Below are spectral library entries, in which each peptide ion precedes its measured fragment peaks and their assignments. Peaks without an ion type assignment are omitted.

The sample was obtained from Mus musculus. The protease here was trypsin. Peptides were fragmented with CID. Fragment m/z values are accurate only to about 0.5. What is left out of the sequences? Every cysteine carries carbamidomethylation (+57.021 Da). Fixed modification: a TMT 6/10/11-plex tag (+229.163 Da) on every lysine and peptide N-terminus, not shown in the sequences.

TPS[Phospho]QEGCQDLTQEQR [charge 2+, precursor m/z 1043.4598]
331.17 26 [b1], 432.19 6 [y3], 497.18 10 [b3-H3PO4], 560.14 8 [y4], 625.15 9 [b4-H3PO4],
661.21 17 [y5], 662.22 9 [y5 isotope], 774.18 61 [y6], 892.34 6 [b6-NH3], 971.40 6 [b7-H3PO4],
1000.43 6 [y8-NH3], 1034.82 93 [precursor-H2O^2+], 1214.31 21 [b9-H3PO4], 1295.30 5 [b9-NH3], 1474.61 8 [y12-NH3],
1475.57 8 [y12-NH3 isotope], 1657.60 18 [y14-H3PO4], 1658.60 100 [y13], 1659.63 32 [y13 isotope]
Probability correct: 0.98